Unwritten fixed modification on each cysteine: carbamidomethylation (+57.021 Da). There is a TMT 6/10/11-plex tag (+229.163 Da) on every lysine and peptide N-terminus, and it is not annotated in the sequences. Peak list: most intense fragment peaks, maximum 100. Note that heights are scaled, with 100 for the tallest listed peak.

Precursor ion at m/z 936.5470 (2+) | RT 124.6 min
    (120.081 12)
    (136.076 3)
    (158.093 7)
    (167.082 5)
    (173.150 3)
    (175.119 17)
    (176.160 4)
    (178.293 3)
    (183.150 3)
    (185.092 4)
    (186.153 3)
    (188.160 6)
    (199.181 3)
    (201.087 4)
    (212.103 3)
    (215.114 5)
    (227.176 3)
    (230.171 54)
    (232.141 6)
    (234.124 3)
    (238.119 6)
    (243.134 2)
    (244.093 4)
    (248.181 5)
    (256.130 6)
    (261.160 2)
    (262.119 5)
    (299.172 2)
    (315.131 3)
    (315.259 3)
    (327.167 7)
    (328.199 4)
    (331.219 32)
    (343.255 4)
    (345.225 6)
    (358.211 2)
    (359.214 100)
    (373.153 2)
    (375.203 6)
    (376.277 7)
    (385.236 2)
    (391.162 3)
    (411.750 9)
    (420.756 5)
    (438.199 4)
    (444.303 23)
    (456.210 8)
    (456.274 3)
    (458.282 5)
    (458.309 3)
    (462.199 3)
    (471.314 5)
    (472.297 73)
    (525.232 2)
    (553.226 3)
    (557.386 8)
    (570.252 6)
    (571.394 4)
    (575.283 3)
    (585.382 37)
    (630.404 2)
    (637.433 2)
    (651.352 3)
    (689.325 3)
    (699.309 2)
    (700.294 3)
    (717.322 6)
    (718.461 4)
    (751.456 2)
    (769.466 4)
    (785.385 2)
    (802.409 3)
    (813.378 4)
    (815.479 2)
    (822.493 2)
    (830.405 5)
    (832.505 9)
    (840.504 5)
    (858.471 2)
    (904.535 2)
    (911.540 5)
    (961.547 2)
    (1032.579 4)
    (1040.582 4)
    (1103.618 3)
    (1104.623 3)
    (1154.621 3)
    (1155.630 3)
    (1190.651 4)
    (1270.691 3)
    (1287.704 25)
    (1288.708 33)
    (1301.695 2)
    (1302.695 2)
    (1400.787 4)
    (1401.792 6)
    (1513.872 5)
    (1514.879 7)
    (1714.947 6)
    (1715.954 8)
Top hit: ELLPSAAENFLILGR
P(correct): 99%
Modified residues: only the fixed ones
Theoretical neutral mass: 1871.0719 Da
Precursor error: +4.0 ppm
Order not shown by the fragments: none
Identified fragments:
ion	m/z
b1	359.214
b2	472.297
cleaved tag	230.171
b3	585.382
y12 13C	1288.708
a1	331.219
y12	1287.704
a2	444.303
y1	175.119
immonium F	120.081
y7	832.505
internal PSAAE	456.210
a3	557.386
y14 13C	1514.879
internal PSAA	327.167
y1-NH3	158.093
internal PSA-H2O	238.119
y13 13C	1401.792
internal NFL	375.203
internal PSAAEN	570.252
y2	232.141
y3	345.225
internal PSA	256.130
y14	1513.872
y2-NH3	215.114
internal NF	262.119
b7	911.540
b6	840.504
internal PS-H2O	167.082
internal EN	244.093
b8	1040.582
y5	571.394
y13	1400.787
y6	718.461
internal AE	201.087
internal PS	185.092
b5	769.466
y3-NH3	328.199
y9	1032.579
y11	1190.651
y12-NH3	1270.691
b9 13C	1155.630
b9	1154.621
y10 13C	1104.623
y4	458.309
internal LL-CO	199.181
internal AENF	462.199
internal NF-CO	234.124
internal ENF	391.162
internal LL	227.176
y10	1103.618
internal AEN	315.131
internal ENF-H2O	373.153
b6-H2O	822.493
b10 13C	1302.695
b5-H2O	751.456
b10	1301.695
y7-NH3	815.479
internal FL	261.160
y8	961.547

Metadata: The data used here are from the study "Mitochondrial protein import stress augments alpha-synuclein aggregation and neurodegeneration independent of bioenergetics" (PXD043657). In terms of species, the sample is from Mus musculus. The sample: material: spinal cord, Triton X-100 insoluble fraction; extract: 0.5% Triton X-100 insoluble fraction. Enzymatic digestion was performed using trypsin. These spectra were measured on Orbitrap Fusion Lumos.